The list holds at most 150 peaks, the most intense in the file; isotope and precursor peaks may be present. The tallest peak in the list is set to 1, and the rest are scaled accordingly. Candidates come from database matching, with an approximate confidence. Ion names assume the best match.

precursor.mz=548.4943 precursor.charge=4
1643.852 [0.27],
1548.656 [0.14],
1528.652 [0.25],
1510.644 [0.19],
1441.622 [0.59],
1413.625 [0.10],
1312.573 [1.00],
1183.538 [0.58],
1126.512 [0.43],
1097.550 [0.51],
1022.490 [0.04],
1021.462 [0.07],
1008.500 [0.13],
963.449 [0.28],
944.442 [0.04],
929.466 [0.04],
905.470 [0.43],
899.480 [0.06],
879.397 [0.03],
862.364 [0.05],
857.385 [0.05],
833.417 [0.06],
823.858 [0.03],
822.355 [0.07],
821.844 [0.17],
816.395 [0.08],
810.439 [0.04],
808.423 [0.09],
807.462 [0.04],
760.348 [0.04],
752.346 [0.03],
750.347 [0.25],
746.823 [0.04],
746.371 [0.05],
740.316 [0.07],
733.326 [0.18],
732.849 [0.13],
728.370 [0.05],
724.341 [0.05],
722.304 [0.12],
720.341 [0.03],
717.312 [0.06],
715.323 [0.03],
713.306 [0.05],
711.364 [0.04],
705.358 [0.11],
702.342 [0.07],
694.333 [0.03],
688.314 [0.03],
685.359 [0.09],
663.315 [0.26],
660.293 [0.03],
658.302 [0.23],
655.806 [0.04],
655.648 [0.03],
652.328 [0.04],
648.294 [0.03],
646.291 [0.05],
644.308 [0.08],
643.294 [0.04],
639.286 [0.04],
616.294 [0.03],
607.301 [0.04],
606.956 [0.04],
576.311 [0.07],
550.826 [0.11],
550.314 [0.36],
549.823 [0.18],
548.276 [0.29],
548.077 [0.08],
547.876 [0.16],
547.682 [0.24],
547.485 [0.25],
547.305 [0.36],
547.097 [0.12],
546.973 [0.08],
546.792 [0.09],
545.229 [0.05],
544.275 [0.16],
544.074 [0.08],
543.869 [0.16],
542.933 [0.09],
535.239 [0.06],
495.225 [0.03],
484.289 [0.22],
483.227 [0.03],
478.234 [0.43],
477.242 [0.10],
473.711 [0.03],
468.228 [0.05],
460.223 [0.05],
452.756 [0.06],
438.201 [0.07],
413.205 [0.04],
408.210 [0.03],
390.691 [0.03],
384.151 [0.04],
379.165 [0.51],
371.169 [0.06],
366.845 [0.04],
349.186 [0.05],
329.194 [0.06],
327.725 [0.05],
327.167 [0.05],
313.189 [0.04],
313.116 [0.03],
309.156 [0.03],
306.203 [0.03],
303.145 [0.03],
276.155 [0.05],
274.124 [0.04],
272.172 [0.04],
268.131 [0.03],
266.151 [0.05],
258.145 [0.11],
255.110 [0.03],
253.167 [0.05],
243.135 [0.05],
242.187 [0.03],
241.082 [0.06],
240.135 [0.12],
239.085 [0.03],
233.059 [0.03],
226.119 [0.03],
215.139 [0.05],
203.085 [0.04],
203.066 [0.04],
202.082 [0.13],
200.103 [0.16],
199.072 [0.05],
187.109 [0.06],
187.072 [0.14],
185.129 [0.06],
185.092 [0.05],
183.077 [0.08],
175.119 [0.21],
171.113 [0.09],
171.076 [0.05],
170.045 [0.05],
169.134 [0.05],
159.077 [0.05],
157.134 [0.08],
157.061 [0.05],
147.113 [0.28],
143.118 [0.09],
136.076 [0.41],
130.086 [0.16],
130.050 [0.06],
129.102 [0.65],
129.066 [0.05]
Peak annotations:
- 129.102: y1-H2O
- 130.086: y1-NH3
- 136.076: immonium Y
- 143.118: internal-AV-CO
- 147.113: y1
- 159.077: internal-GE-CO
- 171.113: internal-AV
- 185.092: internal-PS
- 187.072: internal-GE
- 202.082: internal-SN
- 203.085: internal-VC
- 233.059: internal-CE
- 258.145: y2-H2O
- 274.124: internal-AVC
- 276.155: y2
- 379.165: y3
- 438.201: b11^3+
- 460.223: y4-H2O
- 473.711: b8-NH3^2+
- 478.234: y4
- 646.291: y6-NH3
- 663.315: y6
- 733.326: y7-NH3
- 750.347: y7
- 821.844: b14^2+
- 862.364: y8-NH3
- 879.397: y8
- 963.449: b8
- 1126.512: b9
- 1183.538: b10
- 1312.573: b11
- 1413.625: a12
- 1441.622: b12
- 1510.644: b13-H2O
- 1528.652: b13
Best hit: KYRNPSNCYGEESNAVCEK
Certainty: 99%
Runners-up: nothing close
PTMs: none | Theoretical neutral mass: 2189.9470 Da | Share of listed intensity explained: 45% | Bond coverage: 11 of 18 | From protein: Alpha-2-macroglobulin (A2M, Q7SIH1) | Measured neutral mass: 2189.948 Da

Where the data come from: Experimental condition: strain: Vero; material: cell culture supernatant; extract: SP3 bead-based trypsin digest. Proteins were proteolysed with trypsin. Instrument: Q Exactive.